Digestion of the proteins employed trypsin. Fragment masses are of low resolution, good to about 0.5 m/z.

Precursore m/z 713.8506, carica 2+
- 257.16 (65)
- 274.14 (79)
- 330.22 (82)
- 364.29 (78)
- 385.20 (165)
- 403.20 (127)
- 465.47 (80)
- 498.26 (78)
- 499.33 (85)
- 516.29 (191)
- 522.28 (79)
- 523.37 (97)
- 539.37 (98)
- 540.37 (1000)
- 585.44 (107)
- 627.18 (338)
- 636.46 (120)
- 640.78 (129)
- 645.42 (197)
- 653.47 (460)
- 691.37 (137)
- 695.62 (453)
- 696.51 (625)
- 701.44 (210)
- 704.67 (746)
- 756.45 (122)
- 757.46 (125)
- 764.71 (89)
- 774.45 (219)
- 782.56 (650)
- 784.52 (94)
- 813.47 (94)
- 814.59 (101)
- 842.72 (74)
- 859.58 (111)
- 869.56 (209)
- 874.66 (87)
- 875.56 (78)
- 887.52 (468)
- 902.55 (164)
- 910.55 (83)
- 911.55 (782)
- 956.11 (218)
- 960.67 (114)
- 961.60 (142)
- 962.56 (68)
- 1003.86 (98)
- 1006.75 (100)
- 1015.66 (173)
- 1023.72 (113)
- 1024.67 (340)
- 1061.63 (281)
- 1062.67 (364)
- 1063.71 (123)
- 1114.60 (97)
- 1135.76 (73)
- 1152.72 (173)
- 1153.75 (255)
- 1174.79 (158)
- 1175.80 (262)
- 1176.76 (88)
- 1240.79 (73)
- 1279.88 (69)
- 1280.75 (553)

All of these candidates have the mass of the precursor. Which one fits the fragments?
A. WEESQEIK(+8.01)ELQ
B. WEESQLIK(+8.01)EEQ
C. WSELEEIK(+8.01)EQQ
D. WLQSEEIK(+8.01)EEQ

Selected: C, WSELEEIK(+8.01)EQQ.

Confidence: 99%
Fragment ions:
274.14,b2
385.20,b3-18
403.20,b3
498.26,b4-18
516.29,b4
522.28,y4-18
523.37,y4-17
540.37,y4
636.46,y5-17
645.42,b5
653.47,y5
704.67,parent-18^2
756.45,b6-18
774.45,b6
782.56,y6
859.58,a7
869.56,b7-18
887.52,b7
911.55,y7
1023.72,b8
1024.67,y8
1152.72,b9
1153.75,y9
1240.79,y10
1280.75,b10